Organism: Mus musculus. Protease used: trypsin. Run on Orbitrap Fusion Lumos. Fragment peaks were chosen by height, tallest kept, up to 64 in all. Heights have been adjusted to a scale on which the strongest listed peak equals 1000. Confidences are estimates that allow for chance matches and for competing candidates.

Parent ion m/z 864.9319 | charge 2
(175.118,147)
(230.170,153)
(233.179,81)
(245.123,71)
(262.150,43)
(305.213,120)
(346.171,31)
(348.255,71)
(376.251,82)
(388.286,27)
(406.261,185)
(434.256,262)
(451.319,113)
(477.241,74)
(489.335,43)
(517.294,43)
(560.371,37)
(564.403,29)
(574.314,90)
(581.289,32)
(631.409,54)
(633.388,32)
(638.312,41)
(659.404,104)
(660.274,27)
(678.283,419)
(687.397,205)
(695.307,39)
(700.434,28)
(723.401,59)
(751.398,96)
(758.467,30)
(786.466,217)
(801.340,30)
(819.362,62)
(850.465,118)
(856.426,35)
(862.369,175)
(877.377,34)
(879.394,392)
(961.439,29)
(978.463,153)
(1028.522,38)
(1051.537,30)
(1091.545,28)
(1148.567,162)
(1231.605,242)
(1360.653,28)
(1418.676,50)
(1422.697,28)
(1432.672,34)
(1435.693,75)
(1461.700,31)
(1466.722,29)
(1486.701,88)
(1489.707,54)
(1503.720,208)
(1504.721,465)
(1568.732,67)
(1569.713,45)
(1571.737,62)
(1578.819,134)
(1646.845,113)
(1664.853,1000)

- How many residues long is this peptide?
  13 amino acid residues.

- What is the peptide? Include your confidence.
  1. [TMTpro]-EM[Oxidation]GIVPSW[Dioxidation]GGTSR | 90%

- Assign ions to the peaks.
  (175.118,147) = y1
(230.170,153) = unknown
(233.179,81) = unknown
(245.123,71) = y2-NH3
(262.150,43) = y2
(305.213,120) = cleaved tag
(346.171,31) = y3-NH3
(348.255,71) = unknown
(376.251,82) = unknown
(388.286,27) = unknown
(406.261,185) = a1
(434.256,262) = b1
(451.319,113) = unknown
(477.241,74) = y5
(489.335,43) = unknown
(517.294,43) = b2-CH4SO
(560.371,37) = unknown
(564.403,29) = unknown
(574.314,90) = b3-CH4SO
(581.289,32) = b2
(631.409,54) = unknown
(633.388,32) = unknown
(638.312,41) = b3
(659.404,104) = unknown
(660.274,27) = unknown
(678.283,419) = y6-NH3
(687.397,205) = b4-CH4SO
(695.307,39) = y6
(700.434,28) = unknown
(723.401,59) = a4
(751.398,96) = b4
(758.467,30) = unknown
(786.466,217) = b5-CH4SO
(801.340,30) = unknown
(819.362,62) = unknown
(850.465,118) = b5
(856.426,35) = unknown
(862.369,175) = y8-NH3
(877.377,34) = unknown
(879.394,392) = y8
(961.439,29) = y9-NH3
(978.463,153) = y9
(1028.522,38) = unknown
(1051.537,30) = unknown
(1091.545,28) = y10
(1148.567,162) = y11
(1231.605,242) = y12-CH4SO
(1360.653,28) = unknown
(1418.676,50) = unknown
(1422.697,28) = unknown
(1432.672,34) = unknown
(1435.693,75) = unknown
(1461.700,31) = unknown
(1466.722,29) = unknown
(1486.701,88) = unknown
(1489.707,54) = unknown
(1503.720,208) = unknown
(1504.721,465) = unknown
(1568.732,67) = unknown
(1569.713,45) = unknown
(1571.737,62) = unknown
(1578.819,134) = unknown
(1646.845,113) = unknown
(1664.853,1000) = unknown

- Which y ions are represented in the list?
  y1, y2, y5, y6, y8, y9, y10 and y11.

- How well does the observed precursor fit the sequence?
  Theoretical m/z = 864.9309, thus error = +1.1 ppm.